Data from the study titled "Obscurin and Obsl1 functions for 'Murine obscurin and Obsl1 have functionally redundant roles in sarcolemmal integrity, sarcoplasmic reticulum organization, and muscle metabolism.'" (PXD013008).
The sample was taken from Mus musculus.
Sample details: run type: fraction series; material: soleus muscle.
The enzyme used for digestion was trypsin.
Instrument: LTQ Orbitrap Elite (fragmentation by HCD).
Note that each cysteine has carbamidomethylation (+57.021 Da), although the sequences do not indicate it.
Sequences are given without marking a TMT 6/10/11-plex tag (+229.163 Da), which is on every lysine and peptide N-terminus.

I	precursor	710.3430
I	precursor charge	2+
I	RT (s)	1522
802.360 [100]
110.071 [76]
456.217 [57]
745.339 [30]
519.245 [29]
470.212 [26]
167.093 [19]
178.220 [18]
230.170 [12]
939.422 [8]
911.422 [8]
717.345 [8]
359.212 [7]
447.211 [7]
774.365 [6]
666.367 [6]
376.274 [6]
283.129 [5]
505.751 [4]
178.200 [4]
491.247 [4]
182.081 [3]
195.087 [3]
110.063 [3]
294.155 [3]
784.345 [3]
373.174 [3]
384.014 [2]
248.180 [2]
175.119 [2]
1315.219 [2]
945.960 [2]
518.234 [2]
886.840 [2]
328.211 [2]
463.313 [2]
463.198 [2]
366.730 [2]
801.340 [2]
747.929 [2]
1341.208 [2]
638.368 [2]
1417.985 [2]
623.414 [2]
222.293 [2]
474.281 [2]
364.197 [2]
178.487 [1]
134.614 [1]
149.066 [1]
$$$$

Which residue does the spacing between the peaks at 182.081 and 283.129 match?
The two peaks differ by 101.048; this matches threonine (T), residue mass 101.048.

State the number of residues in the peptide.
It contains 10 residues.

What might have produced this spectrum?
ECPEGHVVTY
Certainty: 0.99
Other contenders: none in contention

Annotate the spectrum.
182.08 -> y1; 283.13 -> y2; 359.21 -> b1; 519.25 -> b2; 745.34 -> b4; 802.36 -> b5; 939.42 -> b6; 470.21 -> b6++; 784.35 -> b5-H2O; 491.25 -> a2; 717.35 -> a4; 774.37 -> a5; 911.42 -> a6; 167.09 -> GH-CO internal; 195.09 -> GH internal; 294.16 -> GHV internal; 110.07 -> immonium H; 230.17 -> whole tag

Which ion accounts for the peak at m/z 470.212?
Ion b6++ is the peak at m/z 470.212: the first 6 residues (ECPEGH), charge 2+.

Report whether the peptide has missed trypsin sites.
No missed sites.

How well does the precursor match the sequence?
The m/z calculates to 710.3424, so the error is +0.8 ppm.

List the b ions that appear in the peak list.
b1, b2, b4, b5 and b6.